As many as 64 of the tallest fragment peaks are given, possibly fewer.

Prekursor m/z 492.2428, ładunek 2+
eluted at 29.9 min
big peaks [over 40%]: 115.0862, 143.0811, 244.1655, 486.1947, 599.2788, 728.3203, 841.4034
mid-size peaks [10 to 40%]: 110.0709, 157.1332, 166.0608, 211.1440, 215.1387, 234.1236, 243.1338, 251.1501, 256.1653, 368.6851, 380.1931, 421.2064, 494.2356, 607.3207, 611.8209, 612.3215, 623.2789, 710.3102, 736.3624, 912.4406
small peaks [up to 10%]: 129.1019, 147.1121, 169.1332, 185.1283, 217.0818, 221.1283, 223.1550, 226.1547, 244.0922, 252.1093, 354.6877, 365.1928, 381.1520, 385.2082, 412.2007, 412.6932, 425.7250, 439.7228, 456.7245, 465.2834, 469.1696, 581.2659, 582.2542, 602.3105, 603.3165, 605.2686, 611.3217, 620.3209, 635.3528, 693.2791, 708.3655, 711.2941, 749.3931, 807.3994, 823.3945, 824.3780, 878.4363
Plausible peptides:
1. AALELHNES, 99%
PTMs: none | Formula: C41H66N12O16 | Calculated mass: 982.4720 Da | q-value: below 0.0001 | Neutral mass: 982.471 Da
Marked peaks: y4 at 486.1947, y5 at 599.2788, y6 at 728.3203, y7 at 841.4034, y7²⁺ at 421.2064, y8 at 912.4406, y8²⁺ at 456.7245, b2 at 143.0811, b3 at 256.1653, b4 at 385.2082, b6 at 635.3528, b7 at 749.3931, b8 at 878.4363, b8²⁺ at 439.7228, y2-H2O at 217.0818, y4-NH3 at 469.1696, y5-H2O at 581.2659, y5-NH3 at 582.2542, y6-H2O at 710.3102, y6-NH3 at 711.2941, y7-H2O at 823.3945, y7-NH3 at 824.3780, y7-H2O²⁺ at 412.2007, y7-NH3²⁺ at 412.6932, a2 at 115.0862, internal AL-CO at 157.1332, internal AL at 185.1283, internal LE-CO at 215.1387, internal LH-CO at 223.1550, internal LE at 243.1338, internal NE at 244.0922, internal LH at 251.1501, internal HN at 252.1093, internal LHN at 365.1928, internal ELH at 380.1931, internal HNE at 381.1520, internal ELHN at 494.2356, Imm-H at 110.0709

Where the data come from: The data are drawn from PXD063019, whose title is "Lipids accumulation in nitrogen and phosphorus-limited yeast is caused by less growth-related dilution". Species in the dataset: Yarrowia lipolytica and Rhodotorula toruloides. Conditions of this sample: strain: IFO0880; material: cells; method: label-free data-dependent acquisition, Orbitrap Fusion Lumos. Proteolytic enzyme: trypsin. The experiment used HCD for fragmentation.